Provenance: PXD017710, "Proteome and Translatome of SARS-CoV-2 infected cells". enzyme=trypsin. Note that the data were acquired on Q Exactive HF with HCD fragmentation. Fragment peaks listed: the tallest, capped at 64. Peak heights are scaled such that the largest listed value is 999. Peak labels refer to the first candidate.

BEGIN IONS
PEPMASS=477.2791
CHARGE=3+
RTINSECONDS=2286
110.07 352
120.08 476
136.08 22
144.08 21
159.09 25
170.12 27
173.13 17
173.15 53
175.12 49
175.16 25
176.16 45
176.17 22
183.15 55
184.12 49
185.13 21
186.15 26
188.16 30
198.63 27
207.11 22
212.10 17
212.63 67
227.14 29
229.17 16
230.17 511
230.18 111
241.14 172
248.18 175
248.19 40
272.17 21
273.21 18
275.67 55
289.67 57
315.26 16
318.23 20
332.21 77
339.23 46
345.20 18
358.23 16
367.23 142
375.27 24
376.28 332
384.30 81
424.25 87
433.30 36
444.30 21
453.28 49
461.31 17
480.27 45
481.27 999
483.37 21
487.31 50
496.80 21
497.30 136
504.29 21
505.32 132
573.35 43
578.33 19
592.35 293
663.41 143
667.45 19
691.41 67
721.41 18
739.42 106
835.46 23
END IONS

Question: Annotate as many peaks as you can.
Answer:
mz,ion
376.28,y1
505.32,y2
592.35,y3
739.42,y4
367.23,b1
184.12,b1^2
424.25,b2
212.63,b2^2
481.27,b3
241.14,b3^2
578.33,b4
289.67,b4^2
691.41,b5
487.31,y2-H2O
721.41,y4-H2O
339.23,a1
453.28,a3
663.41,a5
212.10,internal-GGP
110.07,Imm-H
120.08,Imm-F
230.17,tag ion

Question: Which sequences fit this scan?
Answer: [TMT6plex]-HGGPLFSEK[TMT6plex] [confident, 99%]

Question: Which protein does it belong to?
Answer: Ras-related protein Rab-43 (RAB43, Q86YS6), residues 184 to 192.

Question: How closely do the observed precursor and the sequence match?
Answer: Calculated m/z 477.2783 implies an error of +1.7 ppm.

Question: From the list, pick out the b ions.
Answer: b1, b2, b3, b4 and b5.

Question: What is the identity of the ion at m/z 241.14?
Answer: The ion observed at m/z 241.14 is b3^2. It represents the first 3 residues (HGG), charge 2+.